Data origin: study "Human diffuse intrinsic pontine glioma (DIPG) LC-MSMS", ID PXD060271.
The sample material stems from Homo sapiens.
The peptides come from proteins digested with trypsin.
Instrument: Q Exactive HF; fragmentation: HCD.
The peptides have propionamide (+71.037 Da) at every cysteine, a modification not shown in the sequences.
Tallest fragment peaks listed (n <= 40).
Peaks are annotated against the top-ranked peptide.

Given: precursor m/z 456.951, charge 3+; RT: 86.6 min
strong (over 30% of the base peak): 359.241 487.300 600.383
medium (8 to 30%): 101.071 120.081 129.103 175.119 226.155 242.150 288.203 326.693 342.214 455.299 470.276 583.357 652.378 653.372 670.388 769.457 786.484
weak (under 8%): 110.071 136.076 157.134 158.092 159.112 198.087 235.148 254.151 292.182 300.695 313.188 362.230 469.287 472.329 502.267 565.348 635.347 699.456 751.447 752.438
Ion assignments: 175.119 = y1 +R | 288.203 = y2 +I | 359.241 = y3 +A | 487.300 = y4 +Q | 600.383 = y5 +L | 300.695 = y5^2+ | 699.456 = y6 +V | 786.484 = y7 +S | 342.214 = b3 +KNV | 455.299 = b4 +I | 583.357 = b5 +Q | 292.182 = b5^2+ | 670.388 = b6 +S | 769.457 = b7 +V | 158.092 = y1-NH3 | 469.287 = y4-H2O | 470.276 = y4-NH3 | 565.348 = b5-H2O | 652.378 = b6-H2O | 326.693 = b6-H2O^2+ | 751.447 = b7-H2O | 752.438 = b7-NH3 | 242.150 = IQ internal | 313.188 = LQA internal | 101.071 = Imm-Q
First choice: KNVIQSVLQAIR
Assignment confidence: 0.99
Modified residues: none | Chemical formula: C60H109N19O17 | Matched intensity: 82% | Source protein: Cytoplasmic FMR1-interacting protein 1 (CYFIP1, Q7L576) | Residues: 504-515 | Protein's organism: Homo sapiens | Precursor neutral mass: 1367.831 Da | Residues whose order the peaks leave open: K1-V3